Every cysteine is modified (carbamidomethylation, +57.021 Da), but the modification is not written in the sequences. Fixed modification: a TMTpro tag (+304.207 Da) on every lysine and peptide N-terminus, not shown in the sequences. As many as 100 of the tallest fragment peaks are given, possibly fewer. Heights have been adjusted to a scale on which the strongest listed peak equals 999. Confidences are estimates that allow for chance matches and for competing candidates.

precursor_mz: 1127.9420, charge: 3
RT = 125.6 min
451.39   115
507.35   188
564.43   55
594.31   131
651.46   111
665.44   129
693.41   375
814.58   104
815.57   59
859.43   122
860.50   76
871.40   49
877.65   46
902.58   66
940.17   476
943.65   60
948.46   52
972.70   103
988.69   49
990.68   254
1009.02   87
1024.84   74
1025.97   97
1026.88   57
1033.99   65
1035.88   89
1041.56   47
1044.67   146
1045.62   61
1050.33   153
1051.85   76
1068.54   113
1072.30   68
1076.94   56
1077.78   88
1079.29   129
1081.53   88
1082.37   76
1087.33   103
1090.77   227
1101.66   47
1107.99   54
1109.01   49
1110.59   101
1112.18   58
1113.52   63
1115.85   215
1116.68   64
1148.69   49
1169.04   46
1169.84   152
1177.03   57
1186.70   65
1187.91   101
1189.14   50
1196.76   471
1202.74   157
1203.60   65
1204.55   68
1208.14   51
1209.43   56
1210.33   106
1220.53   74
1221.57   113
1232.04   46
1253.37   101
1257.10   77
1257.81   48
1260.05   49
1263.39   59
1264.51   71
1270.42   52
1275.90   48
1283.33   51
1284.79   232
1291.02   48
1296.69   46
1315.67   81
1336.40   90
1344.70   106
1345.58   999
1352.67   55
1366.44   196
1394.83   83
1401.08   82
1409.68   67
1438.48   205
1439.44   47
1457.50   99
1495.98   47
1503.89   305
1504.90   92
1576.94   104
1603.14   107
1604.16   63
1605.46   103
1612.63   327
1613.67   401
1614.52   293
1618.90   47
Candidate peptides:
1. SDSVPSLPDEKDSTSIATEYSLK	confident
Mods: only the fixed ones | Elemental formula: C129[13C]21H244N28[15N]6O52 | Theoretical neutral mass: 3380.8020 Da | Error: +0.6 ppm | Intensity explained: 53% | Backbone bonds with an ion: 18 of 22 | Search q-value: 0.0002 | Protein match: Centrosome-associated protein 350 (CEP350, Q5VT06) | Location: 1587-1609 | Taxon: Homo sapiens | Measured neutral mass: 3380.804 Da | Residues the ladder does not order: P8-D9, E10-K11, S13-T14, I16-A17
Identified fragments: 451.39 is y1, 507.35 is b2, 564.43 is y2, 594.31 is b3, 651.46 is y3, 665.44 is a4, 693.41 is b4, 814.58 is y4, 815.57 is y4 isotope, 877.65 is b6, 940.17 is b12++, 943.65 is y5, 990.68 is b7, 1044.67 is y6, 1045.62 is y6 isotope, 1077.78 is b15++, 1090.77 is y14++, 1169.84 is b17++, 1187.91 is y16-H2O++, 1196.76 is y16++, 1202.74 is b9, 1203.60 is b9 isotope, 1253.37 is y17++, 1284.79 is b19++, 1296.69 is y18++, 1315.67 is y9, 1336.40 is y19-H2O++, 1345.58 is y19++, 1366.44 is b20++, 1394.83 is y20++, 1438.48 is y21++, 1457.50 is b22-H2O++, 1495.98 is y22++, 1503.89 is y11, 1504.90 is y11 isotope, 1618.90 is y12

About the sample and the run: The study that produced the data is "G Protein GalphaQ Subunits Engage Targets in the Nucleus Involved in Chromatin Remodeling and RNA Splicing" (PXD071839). The sample comes from Homo sapiens. Proteins were proteolysed with trypsin. Note that the data were acquired on Orbitrap Fusion with CID fragmentation. MS2 resolution: low (0.5 m/z tolerance).